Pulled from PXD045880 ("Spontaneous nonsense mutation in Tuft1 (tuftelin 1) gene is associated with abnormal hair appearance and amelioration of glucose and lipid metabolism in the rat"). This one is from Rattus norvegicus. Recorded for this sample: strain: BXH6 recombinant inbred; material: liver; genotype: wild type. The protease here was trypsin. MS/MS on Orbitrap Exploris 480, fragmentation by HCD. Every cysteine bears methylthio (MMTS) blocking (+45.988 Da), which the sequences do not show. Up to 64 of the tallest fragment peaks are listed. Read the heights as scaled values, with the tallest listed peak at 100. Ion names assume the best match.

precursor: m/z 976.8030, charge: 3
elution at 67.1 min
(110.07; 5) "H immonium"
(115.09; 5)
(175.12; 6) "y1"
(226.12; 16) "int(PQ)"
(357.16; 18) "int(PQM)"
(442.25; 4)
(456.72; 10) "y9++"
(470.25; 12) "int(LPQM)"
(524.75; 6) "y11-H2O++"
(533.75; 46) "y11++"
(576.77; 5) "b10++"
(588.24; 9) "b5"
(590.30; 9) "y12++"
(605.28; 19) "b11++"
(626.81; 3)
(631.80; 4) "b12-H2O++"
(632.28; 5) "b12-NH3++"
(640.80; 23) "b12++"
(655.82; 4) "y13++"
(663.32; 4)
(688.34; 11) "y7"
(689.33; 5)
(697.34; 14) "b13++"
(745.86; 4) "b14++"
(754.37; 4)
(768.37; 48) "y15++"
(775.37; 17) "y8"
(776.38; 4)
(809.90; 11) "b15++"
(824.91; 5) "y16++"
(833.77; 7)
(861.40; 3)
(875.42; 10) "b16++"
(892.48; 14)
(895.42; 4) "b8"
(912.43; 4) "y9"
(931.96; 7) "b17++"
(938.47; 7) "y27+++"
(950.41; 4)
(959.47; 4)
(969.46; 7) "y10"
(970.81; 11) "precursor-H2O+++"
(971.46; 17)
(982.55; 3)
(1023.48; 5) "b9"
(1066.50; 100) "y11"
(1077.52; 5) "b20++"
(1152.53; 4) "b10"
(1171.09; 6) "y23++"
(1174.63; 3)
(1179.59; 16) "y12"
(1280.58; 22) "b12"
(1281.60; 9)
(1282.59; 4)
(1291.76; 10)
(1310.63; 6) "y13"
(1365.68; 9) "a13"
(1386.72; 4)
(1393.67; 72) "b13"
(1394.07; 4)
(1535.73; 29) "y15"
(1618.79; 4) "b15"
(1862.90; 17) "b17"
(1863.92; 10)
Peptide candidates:
* DNSDRPPLQEGALPQMLPGHSGPSGTNR	0.99
PTMs: none
Monoisotopic mass: 2927.3944 Da
Explained intensity: 84%
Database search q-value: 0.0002
Observed mass: 2927.387 Da